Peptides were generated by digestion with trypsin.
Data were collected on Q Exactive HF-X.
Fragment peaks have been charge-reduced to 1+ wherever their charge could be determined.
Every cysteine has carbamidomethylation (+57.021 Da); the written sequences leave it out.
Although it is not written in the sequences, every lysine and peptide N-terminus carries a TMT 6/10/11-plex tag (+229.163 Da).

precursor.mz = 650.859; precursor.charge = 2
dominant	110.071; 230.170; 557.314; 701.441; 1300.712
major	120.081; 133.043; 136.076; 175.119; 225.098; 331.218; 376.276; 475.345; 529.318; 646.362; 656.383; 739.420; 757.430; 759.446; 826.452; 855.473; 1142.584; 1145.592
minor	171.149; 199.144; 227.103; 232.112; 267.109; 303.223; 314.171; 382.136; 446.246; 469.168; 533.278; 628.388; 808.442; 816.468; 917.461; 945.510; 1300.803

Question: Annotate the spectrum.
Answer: imm(F) (120.081) | imm(Y) (136.076) | y1 (175.119) | tag ion (230.170) | a1 (303.223) | b1 (331.218) | b2 (446.246) | b3 (533.278) | b4 (646.362) | b5 (759.446) | y7 (855.473) | precursor (1300.712)

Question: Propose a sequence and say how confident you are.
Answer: TN(deam)SILFYGR
ID confidence: 99%

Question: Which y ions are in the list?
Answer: y1 and y7.